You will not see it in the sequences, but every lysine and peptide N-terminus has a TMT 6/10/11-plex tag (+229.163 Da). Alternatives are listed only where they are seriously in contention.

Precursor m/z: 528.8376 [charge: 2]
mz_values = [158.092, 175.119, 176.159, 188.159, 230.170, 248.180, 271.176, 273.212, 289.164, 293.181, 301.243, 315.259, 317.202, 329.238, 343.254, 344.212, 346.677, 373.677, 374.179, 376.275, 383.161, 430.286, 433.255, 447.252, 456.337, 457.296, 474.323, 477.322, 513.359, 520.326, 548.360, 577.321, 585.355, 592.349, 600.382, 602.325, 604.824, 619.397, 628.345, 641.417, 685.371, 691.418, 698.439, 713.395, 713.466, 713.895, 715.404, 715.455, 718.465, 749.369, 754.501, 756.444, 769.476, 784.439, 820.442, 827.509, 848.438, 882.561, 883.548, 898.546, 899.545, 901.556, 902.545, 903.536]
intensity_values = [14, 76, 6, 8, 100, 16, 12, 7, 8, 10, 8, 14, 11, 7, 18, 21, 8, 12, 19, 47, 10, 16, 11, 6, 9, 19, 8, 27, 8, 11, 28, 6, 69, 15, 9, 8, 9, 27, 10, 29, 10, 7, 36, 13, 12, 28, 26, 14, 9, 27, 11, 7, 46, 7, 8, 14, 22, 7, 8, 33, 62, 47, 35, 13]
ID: NLQIALR, probability 99%
PTMs: only the fixed ones
Chemical formula: C44[13C]4H86N13[15N]O12
Monoisotopic mass: 1055.6654 Da
Bonds covered: 6 of 6
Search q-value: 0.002
Measured neutral mass: 1055.661 Da
Fragment annotation: y1-NH3 at 158.092, y1 at 175.119, intact tag at 230.170, y2-NH3 at 271.176, b1 at 344.212, b2 at 457.296, p-NH3++ at 520.326, b3 at 585.355, y5 at 600.382, b4 at 698.439, y6 at 713.466, b5 at 769.476, b6 at 882.561

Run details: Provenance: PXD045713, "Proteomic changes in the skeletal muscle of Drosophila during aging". Material from Drosophila melanogaster was analysed. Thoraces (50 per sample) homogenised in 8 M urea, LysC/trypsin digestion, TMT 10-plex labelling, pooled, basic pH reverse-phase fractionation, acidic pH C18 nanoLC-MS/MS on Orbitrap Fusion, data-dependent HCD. The sample: run type: fraction series; strain: w1118; material: thorax (skeletal muscle), male; mixed conditions: age 1 week and 8 weeks; fraction: 1. Digested with trypsin. The measurements used Orbitrap Fusion as the mass spectrometer and HCD for fragmentation.